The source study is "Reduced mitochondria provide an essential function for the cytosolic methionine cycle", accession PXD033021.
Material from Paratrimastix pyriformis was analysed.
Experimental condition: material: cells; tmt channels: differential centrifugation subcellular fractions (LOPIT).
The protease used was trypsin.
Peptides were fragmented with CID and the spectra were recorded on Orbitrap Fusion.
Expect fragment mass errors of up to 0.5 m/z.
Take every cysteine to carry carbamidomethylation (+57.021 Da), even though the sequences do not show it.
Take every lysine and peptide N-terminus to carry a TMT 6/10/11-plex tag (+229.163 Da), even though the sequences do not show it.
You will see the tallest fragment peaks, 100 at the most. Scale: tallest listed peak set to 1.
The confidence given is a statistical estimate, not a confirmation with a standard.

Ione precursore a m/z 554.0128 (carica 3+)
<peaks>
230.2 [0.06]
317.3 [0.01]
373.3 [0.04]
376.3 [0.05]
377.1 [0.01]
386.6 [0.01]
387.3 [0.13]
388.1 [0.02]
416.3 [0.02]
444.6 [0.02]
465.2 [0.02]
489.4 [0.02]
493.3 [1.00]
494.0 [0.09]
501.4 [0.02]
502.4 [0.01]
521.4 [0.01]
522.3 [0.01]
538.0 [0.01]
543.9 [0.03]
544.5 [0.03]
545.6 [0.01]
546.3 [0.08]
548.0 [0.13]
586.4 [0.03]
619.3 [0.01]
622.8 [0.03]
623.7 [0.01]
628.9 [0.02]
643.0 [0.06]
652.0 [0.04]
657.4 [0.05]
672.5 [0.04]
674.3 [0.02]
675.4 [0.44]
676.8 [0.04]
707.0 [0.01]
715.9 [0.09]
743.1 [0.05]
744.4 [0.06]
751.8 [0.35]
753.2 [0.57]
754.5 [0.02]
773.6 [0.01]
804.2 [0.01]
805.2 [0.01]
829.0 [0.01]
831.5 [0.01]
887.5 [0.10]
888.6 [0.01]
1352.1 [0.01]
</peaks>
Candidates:
* SVKPDEGIK 0.99
PTMs: only the fixed ones; Formula: C66[13C]12H133N14[15N]3O21; Monoisotopic mass: 1659.0176 Da; Mass error: -0.6 ppm; Share of listed intensity explained: 55%; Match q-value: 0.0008; Protein match: H/ACA ribonucleoprotein complex subunit (PAPYR_1175, A0ABQ8USB6); Location: 97-105; Taxon: Paratrimastix pyriformis; Observed mass: 1659.017 Da; Specificity: one end was not made by the enzyme; Order taken from the database: P4-D5
Peaks accounted for: 376.3 [y_1] | 546.3 [y_3] | 675.4 [y_4] | 887.5 [y_6] | 622.8 [y_7²⁺] | 672.5 [y_8²⁺] | 416.3 [b_2] | 773.6 [b_3] | 493.3 [b_5²⁺] | 586.4 [b_7²⁺] | 643.0 [b_8²⁺] | 657.4 [y_4-H2O] | 387.3 [b_3²⁺ or y_5-NH3²⁺] | 548.0 [precursor-H2O³⁺] | 377.1 [y_1 isotope] | 888.6 [y_6 isotope]